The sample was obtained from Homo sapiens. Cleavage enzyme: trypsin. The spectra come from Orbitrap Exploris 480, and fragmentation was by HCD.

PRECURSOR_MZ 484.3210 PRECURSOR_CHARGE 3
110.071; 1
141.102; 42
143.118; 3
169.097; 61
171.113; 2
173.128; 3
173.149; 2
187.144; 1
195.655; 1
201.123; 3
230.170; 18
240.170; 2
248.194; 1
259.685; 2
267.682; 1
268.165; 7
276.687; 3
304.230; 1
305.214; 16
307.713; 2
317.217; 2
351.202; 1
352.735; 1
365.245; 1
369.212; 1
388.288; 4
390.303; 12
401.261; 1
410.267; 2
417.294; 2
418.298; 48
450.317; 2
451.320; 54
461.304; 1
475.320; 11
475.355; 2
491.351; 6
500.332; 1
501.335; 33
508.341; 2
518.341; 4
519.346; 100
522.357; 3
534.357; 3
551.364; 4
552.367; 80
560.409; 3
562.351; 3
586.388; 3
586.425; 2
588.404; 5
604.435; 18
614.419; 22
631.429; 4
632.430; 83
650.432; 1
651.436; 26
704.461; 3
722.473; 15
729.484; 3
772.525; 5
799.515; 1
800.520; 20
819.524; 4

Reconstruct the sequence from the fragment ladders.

The neutral mass calculated from the precursor m/z 484.3210 and charge 3+ is 1449.941 Da.

y ladder from the C-terminus, baseline water + proton = 19.018:
y1 451.320: +432.302 = K(+304.21)
y2 552.367: +101.047 = T
y3 651.436: +99.069 = V
y4 722.473: +71.037 = A
y5 819.524: +97.051 = P
Difference between MH+ and the last y ion: 631.42 = a stretch that the mass alone does not identify

b ions read from the N-terminal end; the starting point is a proton (1.007):
b1 418.298: +417.291 = L/I with the terminal +304.21
b2 519.346: +101.048 = T
b3 632.430: +113.084 = L/I
b4 729.484: +97.054 = P
b5 800.520: +71.036 = A
Interval from the last b ion to the full peptide (MH+ less H2O): 632.42 = a stretch that the mass alone does not identify

[+304.2071]-LTIPAVTK[+304.2071] is the matched peptide, and its calculated mass is 1449.942 Da. The mass differences alone cannot distinguish L from I.

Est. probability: 0.99
Matched peaks: 141.102 = int(PA-CO), 143.118 = int(AV-CO), 169.097 = int(PA), 171.113 = int(AV), 173.128 = int(VT-CO), 201.123 = int(VT), 267.682 = y2-H2O++, 268.165 = int(PAV), 276.687 = y2++, 305.214 = tag ion, 317.217 = y3-H2O++, 352.735 = y4-H2O++, 369.212 = int(PAVT), 390.303 = a1, 401.261 = y5-H2O++, 410.267 = y5++, 418.298 = b1, 451.320 = y1, 491.351 = a2, 501.335 = b2-H2O, 519.346 = b2, 534.357 = y2-H2O, 552.367 = y2, 604.435 = a3, 614.419 = b3-H2O, 632.430 = b3, 651.436 = y3, 704.461 = y4-H2O, 722.473 = y4, 729.484 = b4, 772.525 = a5, 800.520 = b5, 819.524 = y5